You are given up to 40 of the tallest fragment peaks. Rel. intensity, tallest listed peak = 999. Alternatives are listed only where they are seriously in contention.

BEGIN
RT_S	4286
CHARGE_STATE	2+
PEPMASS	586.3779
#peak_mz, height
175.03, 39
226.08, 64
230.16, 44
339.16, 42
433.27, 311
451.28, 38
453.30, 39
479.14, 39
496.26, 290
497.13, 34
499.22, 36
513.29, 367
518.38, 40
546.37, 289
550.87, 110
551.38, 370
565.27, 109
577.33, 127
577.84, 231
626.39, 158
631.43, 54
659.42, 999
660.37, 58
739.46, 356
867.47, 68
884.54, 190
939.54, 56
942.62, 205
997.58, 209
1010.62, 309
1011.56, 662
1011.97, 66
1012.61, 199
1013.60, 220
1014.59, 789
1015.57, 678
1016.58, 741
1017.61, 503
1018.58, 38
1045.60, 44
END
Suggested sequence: (tmtpro)-QLLPQLR
Confidence: almost certain
Competing matches: n/a
Modified residues: a TMTpro tag on the N-terminus
Molecular formula: C47[13C]7H95N13[15N]2O13
Precursor error: +0.3 ppm
Share of listed intensity explained: 39%
Backbone bonds with an ion: 5 of 6
Protein: Alpha-N-acetylglucosaminidase (KY5_2214, A0A291Q6K1)
Precursor neutral mass: 1170.741 Da
Assignments: y1 at 175.03, y4 at 513.29, y5 at 626.39, y6 at 739.46, b1 at 433.27, b2 at 546.37, b3 at 659.42, b5 at 884.54, b6 at 997.58, y4-NH3 at 496.26, b5-NH3 at 867.47, a2 at 518.38, a3 at 631.43, parent-H2O++ at 577.33, y4-NH3 13C at 497.13, b3 13C at 660.37

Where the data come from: Origin (species): Streptomyces formicae. The peptides come from proteins digested with trypsin. The spectra come from Orbitrap Eclipse, and fragmentation was by CID. Fragments were measured at unit resolution, so match them within 0.5 m/z.